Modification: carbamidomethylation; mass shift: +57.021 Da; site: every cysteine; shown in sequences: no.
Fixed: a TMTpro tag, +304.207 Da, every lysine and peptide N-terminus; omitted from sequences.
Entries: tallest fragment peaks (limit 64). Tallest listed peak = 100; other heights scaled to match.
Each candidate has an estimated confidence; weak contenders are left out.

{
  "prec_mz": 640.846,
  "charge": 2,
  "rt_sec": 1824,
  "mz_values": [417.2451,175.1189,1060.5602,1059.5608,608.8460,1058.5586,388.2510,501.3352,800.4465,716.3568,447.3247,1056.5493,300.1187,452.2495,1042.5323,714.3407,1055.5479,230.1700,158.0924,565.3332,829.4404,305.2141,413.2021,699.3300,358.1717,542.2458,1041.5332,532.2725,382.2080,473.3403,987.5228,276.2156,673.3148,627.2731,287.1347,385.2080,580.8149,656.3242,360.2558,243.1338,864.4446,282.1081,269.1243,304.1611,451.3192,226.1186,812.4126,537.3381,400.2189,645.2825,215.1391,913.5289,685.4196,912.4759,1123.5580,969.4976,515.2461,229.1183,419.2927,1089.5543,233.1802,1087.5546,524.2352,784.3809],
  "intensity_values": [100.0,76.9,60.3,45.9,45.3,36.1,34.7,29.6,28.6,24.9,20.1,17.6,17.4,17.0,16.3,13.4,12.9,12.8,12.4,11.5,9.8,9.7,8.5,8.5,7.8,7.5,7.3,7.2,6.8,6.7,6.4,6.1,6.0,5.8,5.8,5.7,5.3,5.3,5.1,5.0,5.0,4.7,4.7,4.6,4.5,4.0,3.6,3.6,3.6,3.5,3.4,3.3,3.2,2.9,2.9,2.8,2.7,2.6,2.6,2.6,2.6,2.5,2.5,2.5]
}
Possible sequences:
#1 M(ox)IPSDLER, 99%
Monoisotopic mass: 1279.6767 Da | Matched intensity: 53% | Bonds covered: 6 of 7 | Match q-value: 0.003 | Protein: Glutamate decarboxylase 2 (Gad2, Q05683) | Position in protein: 310-317 | Neutral mass: 1279.677 Da | Order taken from the database: P3-S4
Fragment matches: y1-NH3 158.0924; y1 175.1189; PSD-H2O internal 282.1081; y2-NH3 287.1347; PSD internal 300.1187; y2 304.1611; tag ion 305.2141; y3-NH3 400.2189; IPSD internal 413.2021; y3 417.2451; b1 452.2495; b2-CH4SO 501.3352; y4-NH3 515.2461; y4 532.2725; a2 537.3381; PSDLE internal 542.2458; b2 565.3332; prec-CH4SO^2 608.8460; b4-CH4SO 685.4196; y6-NH3 699.3300; y6 716.3568; b5-CH4SO 800.4465; y7-NH3 812.4126; y7 829.4404; b5 864.4446; b6-CH4SO 913.5289

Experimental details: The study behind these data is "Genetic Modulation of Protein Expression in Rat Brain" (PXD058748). The sample was obtained from Rattus norvegicus. The protease used was trypsin. Spectra from Orbitrap Fusion, fragmentation method HCD.